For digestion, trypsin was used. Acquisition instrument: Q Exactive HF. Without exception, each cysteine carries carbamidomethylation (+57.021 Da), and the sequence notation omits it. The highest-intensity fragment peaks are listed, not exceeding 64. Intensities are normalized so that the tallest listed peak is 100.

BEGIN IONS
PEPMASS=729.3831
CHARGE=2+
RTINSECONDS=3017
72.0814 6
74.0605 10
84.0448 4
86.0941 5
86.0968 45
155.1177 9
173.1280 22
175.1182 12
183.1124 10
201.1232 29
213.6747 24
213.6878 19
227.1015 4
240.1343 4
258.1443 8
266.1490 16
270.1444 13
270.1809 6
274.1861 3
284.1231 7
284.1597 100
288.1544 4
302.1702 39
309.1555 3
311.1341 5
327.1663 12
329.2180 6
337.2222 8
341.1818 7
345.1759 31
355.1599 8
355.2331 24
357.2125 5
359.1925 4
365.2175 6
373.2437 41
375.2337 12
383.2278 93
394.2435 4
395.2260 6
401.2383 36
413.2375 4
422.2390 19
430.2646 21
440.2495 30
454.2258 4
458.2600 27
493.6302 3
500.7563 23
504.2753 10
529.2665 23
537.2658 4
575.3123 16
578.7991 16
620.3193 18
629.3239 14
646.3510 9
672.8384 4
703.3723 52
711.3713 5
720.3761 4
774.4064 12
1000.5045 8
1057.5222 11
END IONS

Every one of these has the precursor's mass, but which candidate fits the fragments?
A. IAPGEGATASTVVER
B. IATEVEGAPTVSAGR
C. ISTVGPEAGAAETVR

Option C, ISTVGPEAGAAETVR. Matching the b and y ions to the spectrum gives 2 for A, 2 for B and 19 for C.

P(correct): 0.99
Peaks accounted for: y1 = 175.1182 | y2 = 274.1861 | y3 = 375.2337 | y4 = 504.2753 | y5 = 575.3123 | y6 = 646.3510 | y7 = 703.3723 | y8 = 774.4064 | y10 = 1000.5045 | y10++ = 500.7563 | y11 = 1057.5222 | y11++ = 529.2665 | y12++ = 578.7991 | y13++ = 629.3239 | y14++ = 672.8384 | b2 = 201.1232 | b3 = 302.1702 | b4 = 401.2383 | b5 = 458.2600 | y13-H2O++ = 620.3193 | b2-H2O = 183.1124 | b3-H2O = 284.1597 | b4-H2O = 383.2278 | b5-H2O = 440.2495 | a2 = 173.1280 | a4 = 373.2437 | a5 = 430.2646 | p-H2O++ = 720.3761 | internal PE = 227.1015 | internal TVG-H2O = 240.1343 | internal TVG = 258.1443 | internal STV-H2O = 270.1444 | internal GPE = 284.1231 | internal STV = 288.1544 | internal STVG = 345.1759 | internal GPEA = 355.1599 | Imm-V = 72.0814 | Imm-T = 74.0605 | Imm-E-H2O = 84.0448 | Imm-L/I = 86.0968